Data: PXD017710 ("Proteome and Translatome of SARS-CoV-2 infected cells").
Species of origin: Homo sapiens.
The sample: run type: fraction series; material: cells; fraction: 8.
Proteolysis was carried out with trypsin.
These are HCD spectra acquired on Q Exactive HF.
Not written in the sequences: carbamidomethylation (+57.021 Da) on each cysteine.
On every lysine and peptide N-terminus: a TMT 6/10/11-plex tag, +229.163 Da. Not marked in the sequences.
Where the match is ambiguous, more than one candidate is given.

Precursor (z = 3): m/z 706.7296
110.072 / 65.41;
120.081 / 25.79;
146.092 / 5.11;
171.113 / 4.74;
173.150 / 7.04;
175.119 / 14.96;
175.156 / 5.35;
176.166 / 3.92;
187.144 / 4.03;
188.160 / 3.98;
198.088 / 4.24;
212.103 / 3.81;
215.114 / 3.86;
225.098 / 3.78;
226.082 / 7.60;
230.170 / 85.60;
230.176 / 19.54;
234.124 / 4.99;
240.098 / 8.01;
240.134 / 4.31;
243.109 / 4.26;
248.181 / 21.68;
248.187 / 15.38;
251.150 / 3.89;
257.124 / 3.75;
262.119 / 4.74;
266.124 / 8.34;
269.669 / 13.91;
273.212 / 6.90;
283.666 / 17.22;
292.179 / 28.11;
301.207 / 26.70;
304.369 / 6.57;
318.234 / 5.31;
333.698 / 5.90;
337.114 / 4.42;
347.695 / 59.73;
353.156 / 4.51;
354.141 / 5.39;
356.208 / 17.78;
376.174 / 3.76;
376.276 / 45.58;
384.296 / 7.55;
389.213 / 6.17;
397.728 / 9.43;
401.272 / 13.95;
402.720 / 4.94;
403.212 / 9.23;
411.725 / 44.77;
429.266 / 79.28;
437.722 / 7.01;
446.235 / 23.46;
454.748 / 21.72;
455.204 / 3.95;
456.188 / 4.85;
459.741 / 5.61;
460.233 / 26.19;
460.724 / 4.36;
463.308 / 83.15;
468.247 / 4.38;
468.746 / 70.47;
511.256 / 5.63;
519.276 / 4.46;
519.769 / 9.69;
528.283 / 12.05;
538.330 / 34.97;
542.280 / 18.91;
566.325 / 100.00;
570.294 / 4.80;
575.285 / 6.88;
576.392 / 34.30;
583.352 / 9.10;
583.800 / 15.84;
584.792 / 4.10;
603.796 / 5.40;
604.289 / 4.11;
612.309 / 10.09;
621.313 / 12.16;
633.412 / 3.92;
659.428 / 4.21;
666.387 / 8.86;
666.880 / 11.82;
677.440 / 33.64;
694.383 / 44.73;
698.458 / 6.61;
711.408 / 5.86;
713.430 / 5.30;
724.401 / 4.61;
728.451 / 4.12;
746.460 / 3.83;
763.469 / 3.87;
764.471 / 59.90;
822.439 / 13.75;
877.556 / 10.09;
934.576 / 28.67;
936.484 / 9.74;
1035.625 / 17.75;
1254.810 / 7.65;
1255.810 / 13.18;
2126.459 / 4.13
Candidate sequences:
* AQHQQNFTGLSTLSK (prob. 99%)
PTMs: only the fixed ones
Chemical formula: C87[13C]8H154N24[15N]2O28
Calculated mass: 2117.1635 Da
Mass error: +1.6 ppm
Bonds covered: 14 of 14
Protein match: Serine/threonine-protein kinase SMG1 (SMG1, Q96Q15)
Protein positions: 1549-1563
Fragment assignments:
* 110.07 = H immonium
* 120.08 = F immonium
* 171.11 = GL internal
* 215.11 = QN-CO internal
* 230.17 = tag ion
* 234.12 = NF-CO internal
* 243.11 = QN internal
* 257.12 = QQ internal
* 262.12 = NF internal
* 266.12 = QH internal
* 273.21 = a1
* 283.67 = b3(2+)
* 301.21 = b1
* 347.70 = b4(2+)
* 376.28 = y1
* 401.27 = a2
* 402.72 = b5-H2O(2+)
* 403.21 = b5-NH3(2+)
* 411.73 = b5(2+)
* 429.27 = b2
* 459.74 = b6-H2O(2+)
* 460.23 = b6-NH3(2+)
* 463.31 = y2
* 468.75 = b6(2+)
* 538.33 = a3
* 542.28 = b7(2+)
* 566.33 = b3
* 576.39 = y3
* 583.80 = b8-H2O(2+)
* 612.31 = b9-H2O(2+)
* 621.31 = b9(2+)
* 659.43 = y4-H2O
* 666.39 = a4
* 677.44 = y4
* 694.38 = b4
* 746.46 = y5-H2O
* 764.47 = y5
* 822.44 = b5
* 877.56 = y6
* 934.58 = y7
* 936.48 = b6
* 1035.63 = y8